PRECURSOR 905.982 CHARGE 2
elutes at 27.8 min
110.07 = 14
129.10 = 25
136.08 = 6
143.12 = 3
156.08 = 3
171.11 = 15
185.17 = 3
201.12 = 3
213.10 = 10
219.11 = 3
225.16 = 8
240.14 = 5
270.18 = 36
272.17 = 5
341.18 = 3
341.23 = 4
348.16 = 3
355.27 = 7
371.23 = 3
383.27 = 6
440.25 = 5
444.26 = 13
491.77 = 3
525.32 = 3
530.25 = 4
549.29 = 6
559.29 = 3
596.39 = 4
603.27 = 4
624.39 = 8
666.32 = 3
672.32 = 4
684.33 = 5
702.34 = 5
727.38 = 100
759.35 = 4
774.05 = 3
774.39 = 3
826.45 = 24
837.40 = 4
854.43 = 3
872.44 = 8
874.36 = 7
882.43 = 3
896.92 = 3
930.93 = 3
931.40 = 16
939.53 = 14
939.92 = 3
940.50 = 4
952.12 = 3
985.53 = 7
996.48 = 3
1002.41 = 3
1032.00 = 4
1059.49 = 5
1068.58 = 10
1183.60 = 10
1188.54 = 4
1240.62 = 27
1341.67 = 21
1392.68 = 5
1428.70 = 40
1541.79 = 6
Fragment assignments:
272.17  y2 +PR
444.26  y4 +AT
559.29  y5 +D
727.38  y7 +PA
826.45  y8 +V
939.53  y9 +L
1068.58  y10 +E
1183.60  y11 +D
1240.62  y12 +G
1341.67  y13 +T
1428.70  y14 +S
1541.79  y15 +I
171.11  b2 +VA
270.18  b3 +V
383.27  b4 +I
872.44  b9
985.53  b10 +L
854.43  b9-H2O
143.12  a2
355.27  a4
201.12  internal IS
371.23  internal AVIS
Best match: VAVISTGDELVPADATPR 0.99
Modified residues: none | Elemental formula: C78H131N21O28 | Explained intensity: 62% | Backbone bonds with an ion: 13 of 17 | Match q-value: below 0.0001 | Taxon: Nitratidesulfovibrio vulgaris | Neutral mass: 1809.949 Da

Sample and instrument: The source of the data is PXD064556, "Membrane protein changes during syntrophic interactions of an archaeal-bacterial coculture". Species listed for the study: Nitratidesulfovibrio vulgaris str. Hildenborough and Methanococcus maripaludis S2. The sample: material: whole cells; medium: CCMA medium, anaerobic, 37 °C; time: stationary phase. Enzyme used for proteolysis: trypsin. Spectra were acquired by HCD fragmentation; the instrument was Orbitrap Exploris 480.